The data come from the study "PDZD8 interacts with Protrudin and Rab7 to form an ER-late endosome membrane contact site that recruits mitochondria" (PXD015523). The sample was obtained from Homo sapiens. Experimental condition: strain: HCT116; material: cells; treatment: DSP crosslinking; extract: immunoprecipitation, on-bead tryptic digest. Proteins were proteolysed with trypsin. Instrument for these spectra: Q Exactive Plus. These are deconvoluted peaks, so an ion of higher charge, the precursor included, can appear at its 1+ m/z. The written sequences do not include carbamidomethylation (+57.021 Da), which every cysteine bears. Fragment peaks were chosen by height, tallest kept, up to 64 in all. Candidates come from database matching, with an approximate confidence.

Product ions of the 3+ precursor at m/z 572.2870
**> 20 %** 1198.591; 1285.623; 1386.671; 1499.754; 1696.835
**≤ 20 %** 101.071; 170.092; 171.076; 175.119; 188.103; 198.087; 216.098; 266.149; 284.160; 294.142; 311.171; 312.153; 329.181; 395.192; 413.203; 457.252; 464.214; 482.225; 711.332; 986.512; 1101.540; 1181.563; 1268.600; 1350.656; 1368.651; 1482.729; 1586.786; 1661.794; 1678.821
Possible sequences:
  QSLTSPDSQSARPANR (prob. 99%)
PTMs: none
Molecular formula: C68H115N25O27
Error: -0.1 ppm
Share of listed intensity explained: 67%
From protein: Probable E3 ubiquitin-protein ligase HERC1 (HERC1, Q15751)
Location: 2719-2734
Neutral mass: 1713.839 Da
Order not shown by the fragments: S8-R12, P13-N15
Fragment ions:
- 101.071: a1
- 175.119: y1
- 188.103: a2
- 198.087: b2-H2O
- 216.098: b2
- 311.171: b3-H2O
- 312.153: b3-NH3
- 329.181: b3
- 413.203: b4-NH3
- 457.252: y4
- 711.332: b7-H2O
- 986.512: y9
- 1101.540: y10
- 1181.563: y11-NH3
- 1198.591: y11
- 1268.600: y12-NH3
- 1285.623: y12
- 1368.651: y13-H2O
- 1386.671: y13
- 1482.729: y14-NH3
- 1499.754: y14
- 1586.786: y15